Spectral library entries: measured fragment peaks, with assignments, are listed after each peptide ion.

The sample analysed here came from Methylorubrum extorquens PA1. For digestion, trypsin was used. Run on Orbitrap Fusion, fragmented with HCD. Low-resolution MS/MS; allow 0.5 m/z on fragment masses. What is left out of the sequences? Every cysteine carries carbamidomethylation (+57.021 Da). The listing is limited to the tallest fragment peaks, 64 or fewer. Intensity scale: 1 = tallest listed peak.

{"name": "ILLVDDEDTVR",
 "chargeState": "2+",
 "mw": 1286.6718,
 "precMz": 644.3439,
 "data": [[129.23, 0.22], [130.15, 0.13], [131.15, 0.09], [159.13, 0.06], [173.10, 0.08], [185.20, 0.27], [186.21, 0.09], [187.10, 0.11], [199.22, 0.78, "a2"], [213.18, 0.14], [226.22, 0.21], [227.15, 1.00, "b2"], [246.13, 0.05], [258.27, 0.11], [274.24, 0.06, "y2"], [286.07, 0.11], [295.06, 0.05], [315.18, 0.06], [337.19, 0.05], [340.22, 0.37, "b3"], [341.25, 0.08], [357.89, 0.09], [373.18, 0.07], [375.28, 0.17, "y3"], [402.46, 0.06], [404.64, 0.07], [432.34, 0.07], [450.87, 0.12], [489.20, 0.07], [490.16, 0.07, "y4"], [496.29, 0.06], [506.41, 0.07], [508.69, 0.05], [527.34, 0.09], [528.29, 0.06], [545.43, 0.20], [548.46, 0.05], [577.48, 0.05], [595.49, 0.06], [614.28, 0.06], [619.47, 0.05, "y5"], [622.81, 0.07], [672.22, 0.06], [674.34, 0.13], [675.57, 0.09], [683.45, 0.05], [695.31, 0.06], [712.26, 0.05], [734.55, 0.13, "y6"], [735.29, 0.06], [751.64, 0.09], [762.67, 0.06], [810.21, 0.09], [831.34, 0.06, "y7-H2O"], [849.43, 0.75, "y7"], [850.23, 0.10, "y7 13C"], [860.59, 0.09], [900.51, 0.08], [904.53, 0.09], [917.46, 0.11], [948.43, 0.53, "y8"], [949.27, 0.08, "y8 13C"], [1061.63, 0.47, "y9"], [1062.53, 0.08, "y9 13C"]]}
Probability: 0.99

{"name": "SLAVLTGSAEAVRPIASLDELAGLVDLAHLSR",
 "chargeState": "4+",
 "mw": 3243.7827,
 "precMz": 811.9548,
 "data": [[128.14, 0.12], [143.13, 0.13], [171.10, 0.10], [173.08, 0.66, "a2"], [201.09, 0.84, "b2"], [202.20, 0.13], [271.99, 1.00, "b3"], [273.15, 0.09], [330.09, 0.11], [343.21, 0.26, "a4"], [371.19, 0.24, "b4"], [406.24, 0.10, "y7²⁺"], [455.90, 0.31, "y8²⁺"], [466.35, 0.14, "b5-H2O"], [484.45, 0.13, "b5"], [512.34, 0.41, "y4"], [529.37, 0.10], [540.76, 0.25, "y10²⁺"], [567.52, 0.10], [583.38, 0.21, "y5"], [584.30, 0.12], [612.87, 0.12], [633.44, 0.10], [648.21, 0.11], [665.54, 0.15], [671.29, 0.12], [696.50, 0.17, "y6"], [698.75, 0.22], [729.27, 0.15, "b8"], [749.33, 0.16, "y21³⁺"], [792.36, 0.09], [806.29, 0.23], [807.27, 0.13], [820.88, 0.10], [825.37, 0.15], [839.79, 0.20, "y24³⁺"], [857.24, 0.10], [868.70, 0.26], [869.52, 0.09], [887.95, 0.38, "y26³⁺"], [888.60, 0.31], [889.89, 0.12], [904.17, 0.10], [910.61, 0.33, "y8"], [911.51, 0.22], [921.68, 0.59], [927.26, 0.11], [937.35, 0.09], [958.94, 0.18], [959.56, 0.75], [986.29, 0.22], [992.60, 0.34], [1010.42, 0.11], [1016.34, 0.21], [1023.96, 0.15], [1024.64, 0.12, "b31³⁺"], [1080.64, 0.54, "y10"], [1081.64, 0.31, "y10 13C"], [1082.67, 0.23], [1151.81, 0.31, "y11"], [1152.74, 0.23, "y11 13C"], [1159.21, 0.13], [1167.90, 0.09], [1509.64, 0.09]]}
Probability: 0.99

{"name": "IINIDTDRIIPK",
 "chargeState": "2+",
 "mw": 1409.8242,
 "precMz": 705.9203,
 "data": [[120.13, 0.15], [129.20, 0.30, "y1-H2O"], [130.07, 0.11], [147.09, 0.11, "y1"], [171.16, 0.08], [185.11, 0.12], [199.18, 0.41, "a2"], [200.08, 0.28], [211.13, 0.08], [213.25, 0.17], [226.18, 0.27, "y2-H2O"], [227.12, 0.22], [229.13, 0.10], [244.21, 1.00, "y2"], [300.02, 0.08], [341.14, 0.16, "b3"], [365.03, 0.08], [405.30, 0.12], [426.52, 0.10], [454.41, 0.08, "b4"], [471.30, 0.16], [516.20, 0.07], [527.84, 0.09], [555.63, 0.09], [560.01, 0.11], [569.06, 0.08], [571.47, 0.09], [584.75, 0.09], [592.95, 0.25, "y10²⁺"], [603.00, 0.10], [608.64, 0.13], [611.11, 0.11], [626.53, 0.13, "y5"], [630.41, 0.09], [649.39, 0.14, "y11²⁺"], [655.48, 0.08], [665.43, 0.07], [697.89, 0.08], [699.97, 0.08], [744.44, 0.17], [763.82, 0.07], [764.76, 0.11], [781.65, 0.09], [812.54, 0.08], [828.15, 0.10], [842.68, 0.19, "y7"], [856.90, 0.08], [859.59, 0.08], [893.75, 0.08], [900.57, 0.16], [941.53, 0.23, "b8"], [948.87, 0.09], [957.61, 0.24, "y8"], [958.61, 0.09, "y8 13C"], [971.71, 0.11], [1054.59, 0.18, "b9"], [1070.67, 0.20, "y9"], [1139.76, 0.17, "a10"], [1167.05, 0.09], [1167.67, 0.78, "b10"], [1168.71, 0.46, "b10 13C"], [1184.73, 0.20, "y10"], [1185.86, 0.14, "y10 13C"], [1199.68, 0.07]]}
Probability: 0.99

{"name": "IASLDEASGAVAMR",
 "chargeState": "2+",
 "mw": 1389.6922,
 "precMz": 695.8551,
 "data": [[130.17, 0.09], [157.10, 0.38, "a2 or y1-H2O"], [159.10, 0.11], [172.17, 0.33], [173.13, 0.31], [175.16, 0.18, "y1"], [185.13, 0.44, "b2"], [186.19, 0.09], [199.25, 0.08], [201.09, 0.23], [245.08, 0.11], [254.16, 0.40, "b3-H2O"], [269.99, 0.08], [272.19, 0.33, "b3"], [303.07, 0.46], [304.11, 0.11], [306.23, 0.08, "y2"], [316.26, 0.35], [339.30, 0.10], [358.12, 0.18], [367.06, 0.13], [377.12, 0.30, "y3"], [387.17, 0.16], [388.09, 0.08], [402.07, 0.11], [405.28, 0.13], [416.11, 0.13], [417.17, 0.12], [476.35, 0.20, "y4"], [482.22, 0.09, "b5-H2O"], [494.60, 0.08], [498.32, 0.12], [499.92, 0.09], [516.32, 0.09], [532.65, 0.08], [547.30, 0.10, "y5"], [569.33, 0.12], [604.38, 0.50, "y6"], [605.44, 0.09, "y6 13C"], [621.41, 0.08], [629.65, 0.12], [652.37, 0.09], [675.14, 0.09], [687.11, 0.14, "p-H2O²⁺"], [691.42, 1.00, "y7"], [692.41, 0.12, "y7 13C"], [738.46, 0.08], [745.40, 0.09, "y8-NH3"], [762.39, 0.69, "y8"], [763.39, 0.29, "y8 13C"], [861.43, 0.18], [862.41, 0.20], [873.52, 0.10], [891.56, 0.64, "y9"], [892.58, 0.11, "y9 13C"], [974.62, 0.20], [975.52, 0.32], [984.62, 0.10], [1006.51, 1.00, "y10"], [1007.49, 0.33, "y10 13C"], [1088.81, 0.12], [1119.59, 0.16, "y11"], [1206.65, 0.25, "y12"], [1277.64, 0.11, "y13"]]}
Probability: 0.99